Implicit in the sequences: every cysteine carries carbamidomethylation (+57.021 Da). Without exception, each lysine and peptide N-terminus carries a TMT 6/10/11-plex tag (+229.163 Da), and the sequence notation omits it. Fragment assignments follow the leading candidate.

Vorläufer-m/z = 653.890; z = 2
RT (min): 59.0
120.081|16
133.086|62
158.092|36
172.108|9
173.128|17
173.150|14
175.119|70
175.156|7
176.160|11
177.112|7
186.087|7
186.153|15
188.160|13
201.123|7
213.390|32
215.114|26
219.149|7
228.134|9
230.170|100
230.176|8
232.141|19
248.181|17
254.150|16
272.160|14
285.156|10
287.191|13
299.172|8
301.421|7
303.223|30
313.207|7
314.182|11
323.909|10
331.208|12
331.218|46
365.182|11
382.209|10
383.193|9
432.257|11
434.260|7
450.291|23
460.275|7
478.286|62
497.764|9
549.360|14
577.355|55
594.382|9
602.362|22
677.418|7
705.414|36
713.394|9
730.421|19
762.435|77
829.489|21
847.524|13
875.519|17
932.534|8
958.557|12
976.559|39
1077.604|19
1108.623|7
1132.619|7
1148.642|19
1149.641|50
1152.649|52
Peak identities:
175.119	y1 +R
232.141	y2 +G
331.208	y3 +V
432.257	y4 +T
602.362	y6 +GL
730.421	y7 +Q
829.489	y8 +V
331.218	b1 +T
478.286	b2 +F
577.355	b3 +V
705.414	b4 +Q
762.435	b5 +G
875.519	b6 +L
976.559	b7 +T
158.092	y1-NH3
215.114	y2-NH3
314.182	y3-NH3
713.394	y7-NH3
460.275	b2-H2O
958.557	b7-H2O
303.223	a1
450.291	a2
549.360	a3
677.418	a4
847.524	a6
173.128	internal-TV-CO
186.087	internal-QG
201.123	internal-TV
228.134	internal-VQ
254.150	internal-GLT-H2O
272.160	internal-GLT
285.156	internal-VQG
299.172	internal-QGL
120.081	F immonium
230.170	intact tag
Shortlist:
1. TFVQGLTVGR: near certain, 99%
Modifications: only the fixed ones; Calculated mass: 1305.7608 Da; Residues whose order the peaks leave open: none

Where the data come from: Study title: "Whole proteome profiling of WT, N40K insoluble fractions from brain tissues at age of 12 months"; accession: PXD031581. The analysed material came from Mus musculus. Sample details: run type: fraction series; material: hippocampus; time: 12 months of age; extract: RIPA-insoluble fraction (8 M urea, 2% SDS); tmt mix: wild type and N40K transgenic; fraction: 28. Digest: trypsin. The fragmentation method was HCD, and the measurements were made on Q Exactive HF.